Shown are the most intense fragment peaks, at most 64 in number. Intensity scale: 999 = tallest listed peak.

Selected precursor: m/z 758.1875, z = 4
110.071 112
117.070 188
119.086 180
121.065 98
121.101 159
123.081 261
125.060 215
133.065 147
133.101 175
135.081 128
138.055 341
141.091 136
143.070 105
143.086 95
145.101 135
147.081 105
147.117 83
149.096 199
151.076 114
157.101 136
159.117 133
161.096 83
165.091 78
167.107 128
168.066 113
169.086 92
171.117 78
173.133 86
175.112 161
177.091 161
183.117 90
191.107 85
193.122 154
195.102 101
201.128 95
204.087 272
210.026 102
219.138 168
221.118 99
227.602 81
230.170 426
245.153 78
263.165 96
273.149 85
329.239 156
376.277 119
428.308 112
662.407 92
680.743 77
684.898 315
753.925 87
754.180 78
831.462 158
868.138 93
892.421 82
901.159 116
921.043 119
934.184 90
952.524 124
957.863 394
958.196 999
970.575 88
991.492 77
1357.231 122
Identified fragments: 230.170 tag ion | 329.239 b1 | 376.277 y1 | 428.308 b2 | 662.407 y4 | 684.898 y8^2 | 753.925 prec-17^4 | 754.180 prec-17^4 iso1 | 831.462 b11^2 | 868.138 y17^3 | 892.421 b6 | 901.159 y18^3 | 921.043 y10^2 | 970.575 y11^2 | 991.492 b7
Candidates:
1) [TMT6plex]-VVGC[Carbamidomethyl]SC[Carbamidomethyl]VVVK[TMT6plex]DYGK[TMT6plex]ESQAK[TMT6plex] (very strong, 99%)
Elemental formula: C121[13C]16H229N29[15N]4O38S2
Precursor error: +11.5 ppm
Matched intensity: 22%
Bond coverage: 9 of 18
From protein: Small ribosomal subunit protein eS12 (Rps12, P63323)
Precursor neutral mass: 3028.721 Da
Order taken from the database: G3-C6, K10-D11, Y12-E15, S16-A18

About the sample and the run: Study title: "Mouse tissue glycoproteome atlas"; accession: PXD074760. The sample originates from Mus musculus. The sample: strain: C57BL/6N; material: small intestine; extract: glycopeptide enriched (ZIC-HILIC); sex: 5 male and 5 female mice plus pooled reference in one TMT set. Digestion was done with trypsin. These are HCD spectra acquired on Orbitrap Exploris 240.